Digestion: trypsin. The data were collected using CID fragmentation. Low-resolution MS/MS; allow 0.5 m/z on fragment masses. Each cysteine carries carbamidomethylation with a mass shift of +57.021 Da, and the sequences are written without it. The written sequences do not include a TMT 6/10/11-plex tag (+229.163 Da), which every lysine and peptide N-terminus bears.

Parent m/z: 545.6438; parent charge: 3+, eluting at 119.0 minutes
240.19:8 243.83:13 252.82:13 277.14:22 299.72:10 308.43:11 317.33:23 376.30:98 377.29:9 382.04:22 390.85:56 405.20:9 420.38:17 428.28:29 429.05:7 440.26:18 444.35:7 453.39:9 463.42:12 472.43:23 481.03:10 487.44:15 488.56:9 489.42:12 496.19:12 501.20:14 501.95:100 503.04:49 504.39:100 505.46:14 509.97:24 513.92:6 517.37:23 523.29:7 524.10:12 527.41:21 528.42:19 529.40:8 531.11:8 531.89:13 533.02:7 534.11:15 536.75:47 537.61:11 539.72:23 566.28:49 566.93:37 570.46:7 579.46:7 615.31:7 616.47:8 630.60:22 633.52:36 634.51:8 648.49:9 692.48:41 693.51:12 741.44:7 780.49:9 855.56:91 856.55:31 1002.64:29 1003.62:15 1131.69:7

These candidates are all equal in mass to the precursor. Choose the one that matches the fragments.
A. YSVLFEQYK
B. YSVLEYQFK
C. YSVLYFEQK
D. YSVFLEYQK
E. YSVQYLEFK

YSVLYFEQK, candidate C. How many b and y ions does each candidate match? 6 for A, 6 for B, 14 for C, 6 for D and 4 for E.

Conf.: firm, 99%
Marked peaks:
| m/z | ion |
|---|---|
| 252.82 | y2(2+) |
| 317.33 | y3(2+) |
| 376.30 | y1 |
| 377.29 | y1+i |
| 390.85 | y4(2+) |
| 428.28 | b5(2+) |
| 472.43 | y5(2+) |
| 501.95 | b6(2+) |
| 504.39 | y2 |
| 505.46 | y2+i |
| 539.72 | prec-H2O(3+) |
| 566.28 | b7(2+) |
| 579.46 | b3 |
| 615.31 | y3-H2O |
| 616.47 | y3-NH3 |
| 630.60 | b8(2+) |
| 633.52 | y3 |
| 634.51 | y3+i |
| 692.48 | b4 |
| 693.51 | b4+i |
| 780.49 | y4 |
| 855.56 | b5 |
| 856.55 | b5+i |
| 1002.64 | b6 |
| 1003.62 | b6+i |
| 1131.69 | b7 |